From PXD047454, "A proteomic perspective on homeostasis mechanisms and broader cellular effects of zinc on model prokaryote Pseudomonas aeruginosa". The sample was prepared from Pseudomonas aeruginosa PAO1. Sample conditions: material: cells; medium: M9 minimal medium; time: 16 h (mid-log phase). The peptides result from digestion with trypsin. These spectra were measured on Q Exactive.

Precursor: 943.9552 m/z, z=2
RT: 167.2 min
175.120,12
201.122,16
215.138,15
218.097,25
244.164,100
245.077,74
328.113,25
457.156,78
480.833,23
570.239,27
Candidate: [-17.0265]-QTDELTGLTNIEVMDPK
Certainty: fairly confident, 90%
Mods: cyclisation to pyroglutamate on the N-terminus | Chemical formula: C80H131N19O31S | Precursor error: -1.1 ppm | Intensity explained: 81% | Bond coverage: 4 of 16 | Organism: Pseudomonas aeruginosa | Observed mass: 1885.896 Da
Explained peaks:
m/z 244.164: y2
m/z 328.113: b3
m/z 457.156: b4
m/z 570.239: b5
m/z 215.138: int LT
m/z 245.077: int DE